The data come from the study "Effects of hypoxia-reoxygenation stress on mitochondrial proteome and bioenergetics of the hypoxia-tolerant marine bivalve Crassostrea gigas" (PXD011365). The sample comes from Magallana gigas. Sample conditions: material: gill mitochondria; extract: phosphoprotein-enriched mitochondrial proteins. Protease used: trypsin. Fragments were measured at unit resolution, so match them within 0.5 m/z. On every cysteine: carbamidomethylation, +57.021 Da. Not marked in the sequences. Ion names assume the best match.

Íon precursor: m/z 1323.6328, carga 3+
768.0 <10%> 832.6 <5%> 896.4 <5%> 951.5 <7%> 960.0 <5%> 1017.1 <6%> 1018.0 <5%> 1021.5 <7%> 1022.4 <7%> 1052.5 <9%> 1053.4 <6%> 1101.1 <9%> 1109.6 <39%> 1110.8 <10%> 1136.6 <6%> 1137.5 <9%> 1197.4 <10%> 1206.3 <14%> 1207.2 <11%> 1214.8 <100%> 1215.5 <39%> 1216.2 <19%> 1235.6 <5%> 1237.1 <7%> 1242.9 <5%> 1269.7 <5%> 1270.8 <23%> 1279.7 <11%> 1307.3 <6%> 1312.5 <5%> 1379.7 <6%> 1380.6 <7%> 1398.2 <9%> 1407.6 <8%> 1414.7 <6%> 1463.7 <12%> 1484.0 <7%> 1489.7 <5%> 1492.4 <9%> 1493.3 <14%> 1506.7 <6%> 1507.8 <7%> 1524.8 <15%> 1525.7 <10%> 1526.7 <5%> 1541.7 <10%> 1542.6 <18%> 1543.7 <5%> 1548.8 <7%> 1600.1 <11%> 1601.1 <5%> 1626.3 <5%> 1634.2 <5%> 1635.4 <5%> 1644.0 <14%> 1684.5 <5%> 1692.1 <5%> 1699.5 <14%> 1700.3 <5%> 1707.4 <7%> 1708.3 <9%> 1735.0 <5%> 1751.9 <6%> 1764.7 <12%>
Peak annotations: y9+ 1021.5; y10+ 1136.6; y11+ 1235.6; y14+ 1463.7; y15++ 768.0; y20++ 1052.5; y21++ 1109.6; y23++ 1214.8; y28++ 1492.4; y30++ 1600.1; y32++ 1707.4; b14+ 1541.7; b16+ 1751.9; y26-NH3++ or y26-H2O++ 1398.2
Peptide call: LNSQLQSSQGNQQQPINANQQQAGGNVDTMNAAEKEK
Conf.: probable
Not ruled out: n/a
Modified residues: none
Molecular formula: C159H262N54O63S
Precursor mass error: +2.2 ppm
Explained intensity: 35%
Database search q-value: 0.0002
Protein: Golgi integral membrane protein 4 (CGI_10014123, K1PP50)
Residues: 165-201
Measured neutral mass: 3967.877 Da
Stretches of unproven order: L1-L5, Q6-S7, S8-Q9, G10-Q14, P15-I16, A18-Q22, G24-N26, T29-K37